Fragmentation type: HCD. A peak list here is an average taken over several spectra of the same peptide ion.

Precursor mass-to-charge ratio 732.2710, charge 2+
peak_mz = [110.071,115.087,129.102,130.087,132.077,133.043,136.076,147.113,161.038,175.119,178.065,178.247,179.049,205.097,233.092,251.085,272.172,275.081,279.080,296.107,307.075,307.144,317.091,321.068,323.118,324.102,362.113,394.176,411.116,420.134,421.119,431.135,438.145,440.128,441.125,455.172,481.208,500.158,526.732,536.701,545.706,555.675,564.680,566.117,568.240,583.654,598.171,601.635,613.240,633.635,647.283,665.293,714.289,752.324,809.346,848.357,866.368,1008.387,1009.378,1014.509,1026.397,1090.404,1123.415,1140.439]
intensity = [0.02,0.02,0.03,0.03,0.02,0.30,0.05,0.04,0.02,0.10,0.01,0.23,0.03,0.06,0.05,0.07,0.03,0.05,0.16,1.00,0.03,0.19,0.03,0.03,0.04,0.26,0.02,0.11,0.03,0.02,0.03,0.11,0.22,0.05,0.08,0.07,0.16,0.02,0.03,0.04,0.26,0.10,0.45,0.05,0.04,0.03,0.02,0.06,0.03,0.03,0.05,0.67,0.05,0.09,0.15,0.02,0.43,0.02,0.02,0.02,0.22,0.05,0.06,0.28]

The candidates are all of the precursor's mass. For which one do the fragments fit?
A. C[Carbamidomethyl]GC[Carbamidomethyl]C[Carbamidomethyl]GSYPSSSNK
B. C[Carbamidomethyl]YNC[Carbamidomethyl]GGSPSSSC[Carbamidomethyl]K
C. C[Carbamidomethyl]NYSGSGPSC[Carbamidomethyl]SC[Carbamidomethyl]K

Choice B, C[Carbamidomethyl]YNC[Carbamidomethyl]GGSPSSSC[Carbamidomethyl]K.

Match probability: 99%
Peaks accounted for:
mz,ion
129.102,y1-H2O
130.087,y1-NH3
133.043,a1
136.076,Imm-Y
147.113,y1
275.081,internal NC[Carbamidomethyl]
296.107,a2
307.144,y2
324.102,b2
362.113,internal C[Carbamidomethyl]GGS
394.176,y3
420.134,b3-H2O
421.119,b3-NH3
438.145,b3
481.208,y4
568.240,y5
598.171,b4
647.283,y6-H2O
665.293,y6
752.324,y7
809.346,y8
848.357,y9-H2O
866.368,y9
1008.387,y10-H2O
1009.378,y10-NH3
1026.397,y10
1123.415,y11-NH3
1140.439,y11